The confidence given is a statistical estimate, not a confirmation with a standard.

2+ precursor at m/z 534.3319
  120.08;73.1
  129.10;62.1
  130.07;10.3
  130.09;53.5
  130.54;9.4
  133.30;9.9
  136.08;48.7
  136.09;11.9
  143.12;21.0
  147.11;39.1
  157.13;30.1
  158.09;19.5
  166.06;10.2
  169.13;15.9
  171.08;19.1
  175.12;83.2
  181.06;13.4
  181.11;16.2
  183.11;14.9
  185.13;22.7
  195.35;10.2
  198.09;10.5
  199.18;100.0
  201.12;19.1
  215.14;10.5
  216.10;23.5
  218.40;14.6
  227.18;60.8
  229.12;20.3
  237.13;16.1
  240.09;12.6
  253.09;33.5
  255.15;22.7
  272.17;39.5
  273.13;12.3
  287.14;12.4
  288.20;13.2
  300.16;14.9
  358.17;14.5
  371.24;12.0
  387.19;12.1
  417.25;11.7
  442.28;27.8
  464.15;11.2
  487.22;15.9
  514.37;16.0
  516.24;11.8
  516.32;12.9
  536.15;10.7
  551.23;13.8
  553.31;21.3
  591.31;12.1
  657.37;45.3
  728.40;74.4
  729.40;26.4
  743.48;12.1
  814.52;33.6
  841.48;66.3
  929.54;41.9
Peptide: LLIASQAVPR
Confidence: near certain, 99%
Mods: none | Formula: C48H86N14O13 | Explained intensity: 38% | Backbone bonds with an ion: 7 of 9 | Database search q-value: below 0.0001 | Stretches of unproven order: S5-Q6
Peak identities:
y1-NH3: 158.09
y1: 175.12
a2: 199.18
b2: 227.18
y2-NH3: 255.15
y2: 272.17
int ASQ: 287.14
y3: 371.24
y4: 442.28
y5-NH3: 553.31
y6: 657.37
y7: 728.40
y8: 841.48

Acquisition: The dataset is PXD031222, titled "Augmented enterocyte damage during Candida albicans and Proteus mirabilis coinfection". Species listed for the study: Candida albicans and Proteus mirabilis HI4320. Conditions of this sample: strain: HI4320; medium: KBM cell culture medium; treatment: none (unconditioned medium); time: 5 h. The digestion used trypsin. Analysis was carried out on Q Exactive HF.